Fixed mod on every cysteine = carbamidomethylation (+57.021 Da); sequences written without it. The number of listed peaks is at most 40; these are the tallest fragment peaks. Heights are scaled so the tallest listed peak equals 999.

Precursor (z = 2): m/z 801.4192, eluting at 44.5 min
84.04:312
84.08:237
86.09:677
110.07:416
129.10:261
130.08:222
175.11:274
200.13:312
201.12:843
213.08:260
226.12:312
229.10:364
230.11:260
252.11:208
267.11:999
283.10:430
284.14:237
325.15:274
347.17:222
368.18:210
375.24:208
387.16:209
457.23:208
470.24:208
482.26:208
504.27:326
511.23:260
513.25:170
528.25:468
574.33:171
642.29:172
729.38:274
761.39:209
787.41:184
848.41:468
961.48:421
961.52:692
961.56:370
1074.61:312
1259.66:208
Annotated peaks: 175.11 y1 +R | 375.24 y3 +SL | 504.27 y4 +E | 761.39 y6 +QE | 848.41 y7 +S | 961.48 y8 +L | 1074.61 y9 +I | 1259.66 y11 +NA | 528.25 b5 | 325.15 b3-H2O | 511.23 b5-NH3 | 201.12 a2 | 84.04 immonium E-H2O | 86.09 immonium L/I
ID: DLNNAILSQEESLR - 99%
Modifications: none
Molecular formula: C66H112N20O26
Precursor mass error: +11.3 ppm
Bonds covered: 8 of 13
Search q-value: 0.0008

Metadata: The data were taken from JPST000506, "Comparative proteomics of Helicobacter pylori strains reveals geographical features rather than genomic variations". Recorded for this sample: organism: Helicobacter pylori. Proteins were digested with trypsin.